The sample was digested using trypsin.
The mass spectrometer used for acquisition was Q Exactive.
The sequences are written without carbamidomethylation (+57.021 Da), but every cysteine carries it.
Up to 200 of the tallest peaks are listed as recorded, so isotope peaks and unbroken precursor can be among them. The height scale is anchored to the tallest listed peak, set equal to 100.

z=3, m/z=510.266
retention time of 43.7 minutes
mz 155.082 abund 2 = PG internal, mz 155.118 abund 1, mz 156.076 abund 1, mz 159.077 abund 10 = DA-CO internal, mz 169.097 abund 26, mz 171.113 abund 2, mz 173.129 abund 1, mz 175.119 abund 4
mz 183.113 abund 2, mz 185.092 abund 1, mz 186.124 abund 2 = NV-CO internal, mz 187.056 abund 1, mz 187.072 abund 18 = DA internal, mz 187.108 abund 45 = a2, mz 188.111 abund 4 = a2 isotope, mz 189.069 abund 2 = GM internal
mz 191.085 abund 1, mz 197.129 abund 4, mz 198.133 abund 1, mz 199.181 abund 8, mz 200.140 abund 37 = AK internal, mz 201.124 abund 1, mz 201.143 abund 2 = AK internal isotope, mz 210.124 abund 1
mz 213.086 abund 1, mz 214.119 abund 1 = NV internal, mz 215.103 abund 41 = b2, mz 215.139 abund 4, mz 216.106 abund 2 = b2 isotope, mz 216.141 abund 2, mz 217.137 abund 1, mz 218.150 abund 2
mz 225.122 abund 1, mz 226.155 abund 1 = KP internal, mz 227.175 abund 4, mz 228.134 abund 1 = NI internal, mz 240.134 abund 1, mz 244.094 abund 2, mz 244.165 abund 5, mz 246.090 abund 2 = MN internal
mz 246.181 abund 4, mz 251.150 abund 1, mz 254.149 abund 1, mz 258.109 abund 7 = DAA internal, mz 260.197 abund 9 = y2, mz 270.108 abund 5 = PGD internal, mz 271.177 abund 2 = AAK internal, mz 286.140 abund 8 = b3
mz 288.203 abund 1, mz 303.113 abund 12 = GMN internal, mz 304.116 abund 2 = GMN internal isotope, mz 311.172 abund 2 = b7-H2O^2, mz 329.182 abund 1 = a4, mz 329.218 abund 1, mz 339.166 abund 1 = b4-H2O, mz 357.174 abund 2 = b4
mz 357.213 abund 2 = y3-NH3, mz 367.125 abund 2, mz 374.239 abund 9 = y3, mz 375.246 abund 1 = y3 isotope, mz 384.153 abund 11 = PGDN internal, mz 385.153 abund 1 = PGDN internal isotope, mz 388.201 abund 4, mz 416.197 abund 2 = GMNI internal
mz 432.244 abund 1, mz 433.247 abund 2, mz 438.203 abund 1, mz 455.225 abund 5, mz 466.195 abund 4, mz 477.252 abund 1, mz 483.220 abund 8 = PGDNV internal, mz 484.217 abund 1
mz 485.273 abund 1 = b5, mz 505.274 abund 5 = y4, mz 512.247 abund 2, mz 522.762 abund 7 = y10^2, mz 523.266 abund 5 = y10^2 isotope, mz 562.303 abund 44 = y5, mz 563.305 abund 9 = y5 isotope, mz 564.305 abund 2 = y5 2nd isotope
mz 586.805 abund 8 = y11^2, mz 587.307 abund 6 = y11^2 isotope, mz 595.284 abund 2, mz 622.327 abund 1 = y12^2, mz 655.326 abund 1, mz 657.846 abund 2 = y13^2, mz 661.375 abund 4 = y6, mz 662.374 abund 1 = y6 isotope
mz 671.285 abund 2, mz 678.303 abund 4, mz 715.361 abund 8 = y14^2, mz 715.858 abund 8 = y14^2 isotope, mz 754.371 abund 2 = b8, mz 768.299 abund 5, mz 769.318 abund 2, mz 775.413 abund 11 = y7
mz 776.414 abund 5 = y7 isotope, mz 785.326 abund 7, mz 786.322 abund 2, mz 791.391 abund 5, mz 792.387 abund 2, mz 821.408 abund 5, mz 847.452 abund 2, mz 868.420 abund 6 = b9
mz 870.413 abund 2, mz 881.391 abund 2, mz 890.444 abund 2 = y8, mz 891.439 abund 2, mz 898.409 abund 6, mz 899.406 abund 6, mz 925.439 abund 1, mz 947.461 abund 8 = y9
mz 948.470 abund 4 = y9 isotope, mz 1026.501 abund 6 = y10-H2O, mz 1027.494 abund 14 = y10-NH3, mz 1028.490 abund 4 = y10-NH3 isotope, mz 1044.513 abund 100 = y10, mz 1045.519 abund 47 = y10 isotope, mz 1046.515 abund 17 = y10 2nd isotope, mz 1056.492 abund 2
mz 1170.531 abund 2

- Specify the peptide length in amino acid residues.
  15 residues.

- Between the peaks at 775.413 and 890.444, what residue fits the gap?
  The difference is 115.031, which corresponds to aspartate (D), residue mass 115.027.

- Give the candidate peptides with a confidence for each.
  1. VDAAKPGDNVGMNIK (0.99)

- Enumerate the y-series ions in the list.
  y2, y3, y4, y5, y6, y7, y8, y9, y10, y11, y12, y13 and y14.

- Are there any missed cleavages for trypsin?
  Count: 0.

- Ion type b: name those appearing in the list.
  b2, b3, b4, b5, b8 and b9.